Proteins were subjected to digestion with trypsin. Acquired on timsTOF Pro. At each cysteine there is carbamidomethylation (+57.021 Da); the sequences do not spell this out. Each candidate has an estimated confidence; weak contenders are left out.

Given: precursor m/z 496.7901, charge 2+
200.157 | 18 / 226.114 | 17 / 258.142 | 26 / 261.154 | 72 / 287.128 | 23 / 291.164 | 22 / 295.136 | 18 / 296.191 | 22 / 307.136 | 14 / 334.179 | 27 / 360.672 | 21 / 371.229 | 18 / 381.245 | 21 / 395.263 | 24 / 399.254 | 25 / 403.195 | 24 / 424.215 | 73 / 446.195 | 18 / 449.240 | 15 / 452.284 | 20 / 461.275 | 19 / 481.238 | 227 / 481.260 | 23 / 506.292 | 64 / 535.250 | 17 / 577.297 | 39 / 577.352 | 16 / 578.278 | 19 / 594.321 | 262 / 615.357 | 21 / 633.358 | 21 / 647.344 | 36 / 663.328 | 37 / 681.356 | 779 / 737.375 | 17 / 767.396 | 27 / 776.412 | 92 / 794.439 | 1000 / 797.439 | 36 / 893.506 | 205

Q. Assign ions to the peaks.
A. 258.142 is internal SLG, 261.154 is y2, 371.229 is internal LSLG, 381.245 is b4-H2O, 399.254 is b4, 424.215 is y3, 481.238 is y4, 577.297 is y5-NH3, 594.321 is y5, 681.356 is y6, 776.412 is y7-H2O, 794.439 is y7, 893.506 is y8

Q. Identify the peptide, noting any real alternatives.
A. VVLSLGYNK
Posterior probability: 0.99

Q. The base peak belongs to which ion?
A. Identity of m/z 794.439: y7 - the last 7 residues (LSLGYNK), charge 1+.